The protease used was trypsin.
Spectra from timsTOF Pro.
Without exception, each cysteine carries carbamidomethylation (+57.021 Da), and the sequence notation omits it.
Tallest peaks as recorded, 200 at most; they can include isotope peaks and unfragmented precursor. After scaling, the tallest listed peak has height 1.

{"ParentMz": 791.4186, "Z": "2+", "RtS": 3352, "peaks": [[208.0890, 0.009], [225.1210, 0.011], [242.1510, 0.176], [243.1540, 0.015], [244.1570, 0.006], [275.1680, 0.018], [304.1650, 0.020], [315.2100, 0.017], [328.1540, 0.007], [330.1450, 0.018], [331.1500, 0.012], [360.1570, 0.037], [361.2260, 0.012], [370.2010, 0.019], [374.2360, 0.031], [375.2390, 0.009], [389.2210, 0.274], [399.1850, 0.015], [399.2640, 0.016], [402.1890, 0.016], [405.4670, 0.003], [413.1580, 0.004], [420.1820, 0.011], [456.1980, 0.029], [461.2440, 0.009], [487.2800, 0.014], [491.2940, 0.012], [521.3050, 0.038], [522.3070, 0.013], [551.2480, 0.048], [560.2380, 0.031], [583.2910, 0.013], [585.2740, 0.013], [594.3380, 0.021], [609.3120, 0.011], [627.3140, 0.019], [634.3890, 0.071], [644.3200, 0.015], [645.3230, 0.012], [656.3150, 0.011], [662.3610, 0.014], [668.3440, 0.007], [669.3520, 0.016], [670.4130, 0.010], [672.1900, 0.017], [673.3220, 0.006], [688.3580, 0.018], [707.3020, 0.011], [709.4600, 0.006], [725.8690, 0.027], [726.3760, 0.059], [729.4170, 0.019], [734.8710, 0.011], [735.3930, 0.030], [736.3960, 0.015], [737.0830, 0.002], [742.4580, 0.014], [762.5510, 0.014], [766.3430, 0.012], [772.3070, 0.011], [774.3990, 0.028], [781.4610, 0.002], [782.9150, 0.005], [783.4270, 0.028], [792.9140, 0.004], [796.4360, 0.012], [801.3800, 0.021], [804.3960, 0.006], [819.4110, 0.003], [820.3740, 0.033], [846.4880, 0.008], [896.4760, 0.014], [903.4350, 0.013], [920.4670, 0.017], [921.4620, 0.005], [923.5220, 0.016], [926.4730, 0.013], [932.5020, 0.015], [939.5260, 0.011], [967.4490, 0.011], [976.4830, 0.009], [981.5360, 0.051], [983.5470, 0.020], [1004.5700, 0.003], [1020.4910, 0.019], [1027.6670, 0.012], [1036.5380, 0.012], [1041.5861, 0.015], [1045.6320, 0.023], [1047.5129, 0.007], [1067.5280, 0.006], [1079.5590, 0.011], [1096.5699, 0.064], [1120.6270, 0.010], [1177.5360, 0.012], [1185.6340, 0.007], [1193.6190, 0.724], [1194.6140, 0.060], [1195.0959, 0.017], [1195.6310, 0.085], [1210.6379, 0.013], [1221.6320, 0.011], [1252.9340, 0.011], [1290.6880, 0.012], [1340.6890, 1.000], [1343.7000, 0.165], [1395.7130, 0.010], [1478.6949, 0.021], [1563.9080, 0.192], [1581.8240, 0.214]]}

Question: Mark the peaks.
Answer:
225.1210 → b(2)-NH3+
242.1510 → b(2)+
243.1540 → b(2)+ iso1
244.1570 → b(2)+ iso2
275.1680 → y(3)+
304.1650 → internal FVG
360.1570 → internal FPD
361.2260 → a(3)+
374.2360 → y(4)+
375.2390 → y(4)+ iso1
389.2210 → b(3)+
521.3050 → y(5)+
522.3070 → y(5)+ iso1
583.2910 → b(5)-H2O+
634.3890 → y(6)+
673.3220 → internal PDAEFL
725.8690 → y(13)-H2O++
726.3760 → y(13)-NH3++
734.8710 → y(13)++
781.4610 → y(7)+
782.9150 → prec-NH3++
801.3800 → b(7)+
981.5360 → y(9)+
1079.5590 → y(10)-NH3+
1096.5699 → y(10)+
1193.6190 → y(11)+
1194.6140 → y(11)+ iso1
1340.6890 → y(12)+
1581.8240 → prec+

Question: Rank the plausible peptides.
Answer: LQFPDAEFLFVGAK
Chance of being right: 99%